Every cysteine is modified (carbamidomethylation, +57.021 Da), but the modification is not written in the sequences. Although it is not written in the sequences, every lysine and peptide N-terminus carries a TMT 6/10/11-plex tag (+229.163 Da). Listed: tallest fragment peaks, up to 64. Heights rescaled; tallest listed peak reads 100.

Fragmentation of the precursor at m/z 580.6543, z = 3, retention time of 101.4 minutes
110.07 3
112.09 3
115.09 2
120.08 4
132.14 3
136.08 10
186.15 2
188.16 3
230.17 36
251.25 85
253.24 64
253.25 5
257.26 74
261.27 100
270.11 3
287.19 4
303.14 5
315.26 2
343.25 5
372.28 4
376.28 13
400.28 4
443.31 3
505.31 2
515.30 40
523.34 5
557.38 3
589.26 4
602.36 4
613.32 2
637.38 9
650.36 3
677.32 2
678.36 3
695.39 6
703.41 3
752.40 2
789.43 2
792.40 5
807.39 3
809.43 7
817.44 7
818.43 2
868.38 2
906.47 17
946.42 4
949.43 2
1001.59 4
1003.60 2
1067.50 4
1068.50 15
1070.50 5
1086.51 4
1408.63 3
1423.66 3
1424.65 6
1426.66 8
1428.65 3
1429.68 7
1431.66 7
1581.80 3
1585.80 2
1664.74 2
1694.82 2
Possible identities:
  GLDYRPGDNFK (99%)
Bond coverage: 8 of 10
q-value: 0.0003
From protein: Transglutaminase-like domain-containing protein (MGAL_10B086807, A0A8B6H439)
Species: Mytilus galloprovincialis
Observed mass: 1738.941 Da
Order taken from the database: R5-P6, G7-D8
Identified fragments: {"imm R-NH3": 112.09, "imm F": 120.08, "imm Y": 136.08, "whole tag": 230.17, "b1": 287.19, "a2": 372.28, "y1": 376.28, "b2": 400.28, "b3": 515.30, "y2": 523.34, "y8++": 613.32, "y3": 637.38, "b4": 678.36, "y5-NH3": 792.40, "y5": 809.43, "b5-NH3": 817.44}

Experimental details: The sample comes from Mytilus galloprovincialis. Sample details: run type: fraction series; material: gills; mixed conditions: control, solvent control (acetone) and TDCPP 10 µg/L at 7 and 28 days; extract: high pH reversed-phase peptide fraction; fraction: fraction 5. Peptides were produced with trypsin as the protease. The instrument used was LTQ Orbitrap Elite.